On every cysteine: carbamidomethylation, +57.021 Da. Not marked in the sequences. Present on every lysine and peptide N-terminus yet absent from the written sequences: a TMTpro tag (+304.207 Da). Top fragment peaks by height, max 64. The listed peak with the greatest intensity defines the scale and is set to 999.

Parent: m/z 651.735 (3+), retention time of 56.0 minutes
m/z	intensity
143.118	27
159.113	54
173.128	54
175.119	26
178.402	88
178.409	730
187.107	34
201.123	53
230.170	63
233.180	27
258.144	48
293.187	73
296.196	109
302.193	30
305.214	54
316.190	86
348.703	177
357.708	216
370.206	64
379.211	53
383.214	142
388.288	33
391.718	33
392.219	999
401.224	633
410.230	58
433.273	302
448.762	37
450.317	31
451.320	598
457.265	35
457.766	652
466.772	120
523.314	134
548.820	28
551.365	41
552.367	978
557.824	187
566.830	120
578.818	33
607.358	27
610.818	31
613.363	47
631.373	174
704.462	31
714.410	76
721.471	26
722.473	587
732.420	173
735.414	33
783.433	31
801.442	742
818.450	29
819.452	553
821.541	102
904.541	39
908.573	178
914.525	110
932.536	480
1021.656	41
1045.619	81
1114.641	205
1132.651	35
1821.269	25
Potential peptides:
  GAPTTSLISVAVTK (0.99)
Modified residues: only the fixed ones | Bond coverage: 10 of 13 | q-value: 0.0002 | Protein: Alpha-aminoadipic semialdehyde dehydrogenase (ALDH7A1, P49419) | Location: 219-232
Peak assignments:
- 159.113: int SV-CO
- 173.128: int SL-CO
- 187.107: int SV
- 201.123: int SL
- 258.144: int SVA
- 305.214: tag ion
- 433.273: b2
- 451.320: y1
- 552.367: y2
- 613.363: b4-H2O
- 631.373: b4
- 704.462: y4-H2O
- 714.410: b5-H2O
- 722.473: y4
- 732.420: b5
- 801.442: b6-H2O
- 819.452: b6
- 821.541: y5
- 904.541: a7
- 908.573: y6
- 914.525: b7-H2O
- 932.536: b7
- 1021.656: y7
- 1045.619: b8
- 1114.641: b9-H2O
- 1132.651: b9

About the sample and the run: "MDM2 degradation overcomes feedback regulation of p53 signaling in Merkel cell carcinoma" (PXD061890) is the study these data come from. The sample under study is from Homo sapiens. Proteins were cut into peptides with trypsin. The measurements used Orbitrap Fusion Lumos as the mass spectrometer and HCD for fragmentation.